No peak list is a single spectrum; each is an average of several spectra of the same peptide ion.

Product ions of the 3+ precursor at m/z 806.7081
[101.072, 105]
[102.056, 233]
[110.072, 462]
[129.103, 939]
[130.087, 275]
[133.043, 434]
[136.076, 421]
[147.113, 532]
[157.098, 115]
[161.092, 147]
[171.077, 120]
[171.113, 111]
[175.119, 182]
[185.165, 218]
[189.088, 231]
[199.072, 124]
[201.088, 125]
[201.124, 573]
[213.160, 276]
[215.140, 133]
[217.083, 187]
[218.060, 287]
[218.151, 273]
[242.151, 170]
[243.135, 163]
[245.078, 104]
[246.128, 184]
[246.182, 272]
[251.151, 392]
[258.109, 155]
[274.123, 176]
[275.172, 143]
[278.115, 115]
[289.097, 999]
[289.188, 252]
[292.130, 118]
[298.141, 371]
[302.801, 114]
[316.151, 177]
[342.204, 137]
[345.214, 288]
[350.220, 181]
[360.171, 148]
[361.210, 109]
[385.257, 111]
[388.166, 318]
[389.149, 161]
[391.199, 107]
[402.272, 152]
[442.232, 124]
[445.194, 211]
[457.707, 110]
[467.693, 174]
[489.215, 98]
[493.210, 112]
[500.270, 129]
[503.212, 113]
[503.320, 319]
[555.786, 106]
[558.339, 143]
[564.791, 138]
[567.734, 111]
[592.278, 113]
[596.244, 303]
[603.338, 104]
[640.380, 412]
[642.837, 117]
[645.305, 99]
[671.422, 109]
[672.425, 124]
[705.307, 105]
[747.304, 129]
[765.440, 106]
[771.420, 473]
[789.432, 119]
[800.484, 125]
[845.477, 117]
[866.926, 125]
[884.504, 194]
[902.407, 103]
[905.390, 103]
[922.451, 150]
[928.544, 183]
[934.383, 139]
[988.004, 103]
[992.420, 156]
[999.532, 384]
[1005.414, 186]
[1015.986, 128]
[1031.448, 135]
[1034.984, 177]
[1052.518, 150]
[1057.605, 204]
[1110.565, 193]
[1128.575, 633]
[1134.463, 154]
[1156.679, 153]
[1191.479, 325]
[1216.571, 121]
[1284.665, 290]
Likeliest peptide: C[Carbamidomethyl]GAVKEEC[Carbamidomethyl]AEGVEDIMHTLAAK
Confidence: confident
PTMs: carbamidomethylation on C1 and carbamidomethylation on C8; Chemical formula: C99H164N28O36S3; Theoretical neutral mass: 2417.1025 Da; Matched intensity: 57%; Backbone bonds with an ion: 18 of 21; Taxon: Escherichia coli
Fragment annotation: 102.056 imm(E) | 110.072 imm(H) | 129.103 y1-H2O | 130.087 y1-NH3 | 133.043 a1 | 147.113 y1 | 157.098 GV internal | 171.113 AV internal | 201.088 AE internal | 201.124 y2-NH3 | 215.140 TL internal | 217.083 ED-CO internal | 218.060 b2 | 218.151 y2 | 245.078 ED internal | 258.109 AEG internal | 289.097 b3 | 289.188 y3 | 360.171 a4 | 388.166 b4 | 402.272 y4 | 467.693 b8^2+ | 500.270 y9^2+ | 503.212 b9^2+ | 503.320 y5 | 555.786 y10-H2O^2+ | 564.791 y10^2+ | 567.734 b10^2+ | 596.244 b11^2+ | 640.380 y6 | 642.837 y12^2+ | 645.305 b6 | 771.420 y7 | 884.504 y8 | 934.383 b8 | 999.532 y9 | 1005.414 b9 | 1015.986 y18^2+ | 1110.565 y10-H2O | 1128.575 y10 | 1134.463 b10 | 1191.479 b11 | 1284.665 y12

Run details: Taxon: Escherichia coli. Precursor fragmentation: HCD.